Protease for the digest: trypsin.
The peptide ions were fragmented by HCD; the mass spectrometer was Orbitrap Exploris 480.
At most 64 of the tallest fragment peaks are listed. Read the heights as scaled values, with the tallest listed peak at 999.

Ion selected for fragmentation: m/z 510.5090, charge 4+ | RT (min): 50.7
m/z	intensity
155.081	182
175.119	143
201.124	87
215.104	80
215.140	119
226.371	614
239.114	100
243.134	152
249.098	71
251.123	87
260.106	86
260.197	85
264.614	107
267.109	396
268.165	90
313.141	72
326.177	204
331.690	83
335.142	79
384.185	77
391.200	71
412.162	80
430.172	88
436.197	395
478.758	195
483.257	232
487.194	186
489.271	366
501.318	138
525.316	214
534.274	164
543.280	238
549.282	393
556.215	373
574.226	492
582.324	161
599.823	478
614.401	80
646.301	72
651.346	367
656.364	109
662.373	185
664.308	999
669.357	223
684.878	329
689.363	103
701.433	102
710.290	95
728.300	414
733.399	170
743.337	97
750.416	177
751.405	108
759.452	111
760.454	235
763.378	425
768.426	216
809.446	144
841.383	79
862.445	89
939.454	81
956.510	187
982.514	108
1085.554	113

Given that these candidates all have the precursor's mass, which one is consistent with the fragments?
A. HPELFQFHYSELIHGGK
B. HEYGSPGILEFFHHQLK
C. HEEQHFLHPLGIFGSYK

Candidate B. b and y ions that find a matching peak: 0 for A, 20 for B and 1 for C.

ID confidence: high
Identified fragments: 574.226 is b(5), 599.823 is y(9)^2+, 728.300 is b(7), 267.109 is b(2), 556.215 is b(5)-H2O, 489.271 is y(12)^3+, 684.878 is y(11)^2+, 543.280 is y(8)^2+, 525.316 is y(4), 478.758 is y(7)^2+, 956.510 is y(7), 487.194 is b(4), 662.373 is y(5), 155.081 is internal-PG, 733.399 is y(12)^2+, 534.274 is y(8)-H2O^2+, 243.134 is internal-LE, 809.446 is y(6), 215.140 is internal-LE-CO, 1085.554 is y(8), 656.364 is y(10)^2+, 239.114 is a(2), 710.290 is b(7)-H2O, 268.165 is internal-PGI, 430.172 is b(3), 260.197 is y(2), 331.690 is y(5)^2+, 412.162 is b(3)-H2O, 841.383 is b(8), 249.098 is b(2)-H2O
Looks chimeric with: VPTANVSVVDLTC[+57.0215]R/3 at m/z 510.94, with 175.119 is y(1), 436.197 is y(3), 483.257 is b(5), 549.282 is y(4), 582.324 is b(6), 664.308 is y(5), 669.357 is b(7), 763.378 is y(6), 768.426 is b(8), 862.445 is y(7), 982.514 is b(10)